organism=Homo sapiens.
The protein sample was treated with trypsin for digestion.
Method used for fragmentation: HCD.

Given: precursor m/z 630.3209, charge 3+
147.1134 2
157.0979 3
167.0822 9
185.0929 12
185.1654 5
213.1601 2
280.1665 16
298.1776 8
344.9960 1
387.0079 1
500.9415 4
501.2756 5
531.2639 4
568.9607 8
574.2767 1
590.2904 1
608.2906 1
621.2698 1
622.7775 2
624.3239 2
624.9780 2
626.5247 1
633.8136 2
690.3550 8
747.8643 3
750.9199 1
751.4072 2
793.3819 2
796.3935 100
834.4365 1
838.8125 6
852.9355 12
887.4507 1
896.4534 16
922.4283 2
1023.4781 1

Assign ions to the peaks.
796.3935 [y15^2+], 280.1665 [b3-18], 896.4534 [y17^2+], 185.0929 [b2], 852.9355 [y16^2+], 167.0822 [b2-18], 298.1776 [b3], 568.9607 [y16^3+], 690.3550 [y13^2+], 531.2639 [y15^3+], 747.8643 [y14^2+], 157.0979 [a2], 624.3239 [parent-18^3+], 147.1134 [y1], 633.8136 [y12^2+], 1023.4781 [y10], 887.4507 [y17-18^2+], 590.2904 [y11^2+]

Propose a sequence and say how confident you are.
PSLPDLSRPNTTSSTGMK
Posterior probability: 0.99